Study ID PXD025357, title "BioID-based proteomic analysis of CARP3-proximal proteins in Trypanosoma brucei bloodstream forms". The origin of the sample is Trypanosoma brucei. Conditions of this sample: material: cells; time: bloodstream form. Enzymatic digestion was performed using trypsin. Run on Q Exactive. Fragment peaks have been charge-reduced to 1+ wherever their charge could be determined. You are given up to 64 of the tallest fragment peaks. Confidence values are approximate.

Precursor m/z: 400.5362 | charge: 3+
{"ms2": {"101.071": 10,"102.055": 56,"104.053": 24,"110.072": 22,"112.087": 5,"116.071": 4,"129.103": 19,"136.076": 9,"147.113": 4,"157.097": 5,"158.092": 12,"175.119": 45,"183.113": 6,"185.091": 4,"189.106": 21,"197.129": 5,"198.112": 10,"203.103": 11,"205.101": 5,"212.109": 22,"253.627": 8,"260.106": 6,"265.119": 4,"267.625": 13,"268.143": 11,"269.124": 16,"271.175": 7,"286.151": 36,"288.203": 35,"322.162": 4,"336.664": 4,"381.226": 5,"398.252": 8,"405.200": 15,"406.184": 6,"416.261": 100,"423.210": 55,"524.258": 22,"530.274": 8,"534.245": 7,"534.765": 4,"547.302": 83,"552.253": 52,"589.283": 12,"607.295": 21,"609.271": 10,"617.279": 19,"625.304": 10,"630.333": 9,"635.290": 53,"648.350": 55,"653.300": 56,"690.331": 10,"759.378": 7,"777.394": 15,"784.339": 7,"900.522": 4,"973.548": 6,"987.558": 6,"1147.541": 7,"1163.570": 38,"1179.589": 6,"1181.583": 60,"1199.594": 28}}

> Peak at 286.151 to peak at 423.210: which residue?
Gap 137.059: histidine (H), residue mass 137.059.

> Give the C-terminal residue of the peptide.
Arginine (R).

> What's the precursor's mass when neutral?
1198.587 Da, which is the difference m/z − 1.00728 multiplied by 3.

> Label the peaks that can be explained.
175.119 is y(1); 288.203 is y(2); 416.261 is y(3); 547.302 is y(4); 648.350 is y(5); 777.394 is y(6); 286.151 is b(2); 423.210 is b(3); 212.109 is b(3)^2; 552.253 is b(4); 653.300 is b(5); 784.339 is b(6); 158.092 is y(1)-17; 271.175 is y(2)-17; 398.252 is y(3)-18; 530.274 is y(4)-17; 759.378 is y(6)-18; 268.143 is b(2)-18; 269.124 is b(2)-17; 405.200 is b(3)-18; 406.184 is b(3)-17; 203.103 is b(3)-18^2; 534.245 is b(4)-18; 267.625 is b(4)-18^2; 635.290 is b(5)-18; 102.055 is a(1); 524.258 is a(4); 625.304 is a(5); 1199.594 is precursor; 260.106 is MQ internal; 101.071 is immonium Q; 104.053 is immonium M; 110.072 is immonium H; 112.087 is immonium R-17

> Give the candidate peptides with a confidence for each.
ERHETMQLR
How sure: very high, 99%

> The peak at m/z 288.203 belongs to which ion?
m/z 288.203 corresponds to y(2), i.e. the last 2 residues (LR), charge 1+.

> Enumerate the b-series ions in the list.
b2, b3, b4, b5 and b6.